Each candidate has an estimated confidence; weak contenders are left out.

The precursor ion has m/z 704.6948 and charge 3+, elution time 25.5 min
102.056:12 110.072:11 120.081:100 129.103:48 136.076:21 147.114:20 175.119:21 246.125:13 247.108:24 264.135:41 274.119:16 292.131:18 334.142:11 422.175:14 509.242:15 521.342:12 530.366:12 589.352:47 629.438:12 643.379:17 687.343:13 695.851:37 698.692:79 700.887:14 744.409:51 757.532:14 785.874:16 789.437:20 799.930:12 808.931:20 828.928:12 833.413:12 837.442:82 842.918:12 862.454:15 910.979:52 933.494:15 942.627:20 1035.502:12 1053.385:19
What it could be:
- QYFGESDEDVNAKVKAALK, probability 99%
Precursor mass error: +4.3 ppm
Share of listed intensity explained: 72%
Cleavages seen: 12 of 18
From protein: Triosephosphate isomerase (tpiA, A0A1M6C4Q7)
Protein positions: 100-118
Precursor neutral mass: 2111.063 Da
Matched peaks: y1 147.114 | y5 530.366 | y6 629.438 | y7 757.532 | y9 942.627 | y10(2+) 521.342 | y12(2+) 643.379 | y13(2+) 700.887 | y14(2+) 744.409 | y15(2+) 808.931 | y16(2+) 837.442 | y17(2+) 910.979 | b2 292.131 | y1-18 129.103 | y15-18(2+) 799.930 | y16-17(2+) 828.928 | b2-18 274.119 | b3-17 422.175 | b9-18 1053.385 | a2 264.135 | parent-18(3+) 698.692 | internal FGE 334.142 | Imm-E 102.056 | Imm-F 120.081 | Imm-Y 136.076

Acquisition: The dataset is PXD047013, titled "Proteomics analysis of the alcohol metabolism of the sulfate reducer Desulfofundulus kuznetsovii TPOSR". Sample origin: Desulfofundulus sp. TPOSR. Sample details: strain: TPOSR (DSM 110707); genome: GCF_011393055.1; material: cells; treatment: lactate (20 mM) as electron donor; time: mid-exponential phase. Digestion was done with trypsin. The peptide ions were fragmented by HCD; the mass spectrometer was Orbitrap Exploris 480.